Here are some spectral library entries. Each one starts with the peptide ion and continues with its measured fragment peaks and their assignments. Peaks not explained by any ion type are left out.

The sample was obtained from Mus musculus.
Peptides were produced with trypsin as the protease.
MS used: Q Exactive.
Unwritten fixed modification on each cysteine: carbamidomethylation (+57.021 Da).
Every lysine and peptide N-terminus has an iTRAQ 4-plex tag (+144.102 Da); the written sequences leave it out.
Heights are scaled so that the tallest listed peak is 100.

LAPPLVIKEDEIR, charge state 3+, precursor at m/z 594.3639
145.108	56	cleaved tag
158.092	11	y_1-NH3
175.119	74	y_1
230.198	23	a_1
258.193	38	b_1
288.203	62	y_2
308.196	11	int PPL
329.231	18	b_2
407.265	13	int PPLV
417.245	30	y_3
426.283	8	b_3
467.260	7	y_6^2
517.274	6	int KED
523.802	16	y_7^2
532.273	12	y_4
573.340	11	y_8^2
608.427	6	a_5
629.879	9	y_9^2
636.421	16	b_5
661.316	15	y_5
678.405	65	y_10^2
726.931	100	y_11^2
747.446	7	b_11^2
762.450	14	y_12^2
933.514	26	y_6
1046.597	30	y_7
1145.665	16	y_8
1258.750	8	y_9
1355.801	30	y_10
Estimated probability: 99%

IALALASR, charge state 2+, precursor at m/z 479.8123
112.087	5	immonium R-NH3
145.108	45	cleaved tag
158.092	15	y_1-NH3
175.119	45	y_1
230.198	9	a_1
245.124	13	y_2-NH3
256.165	20	int ALA
258.193	12	b_1
262.151	4	y_2
298.212	8	int LAL
316.161	11	y_3-NH3
329.231	11	b_2
333.188	7	y_3
369.249	16	int ALAL
414.320	7	a_3
429.245	8	y_4-NH3
442.315	15	b_3
446.272	11	y_4
513.352	26	b_4
517.307	27	y_5
626.436	8	b_5
630.394	26	y_6
683.421	5	y_7-H2O
701.431	100	y_7
Estimated probability: 99%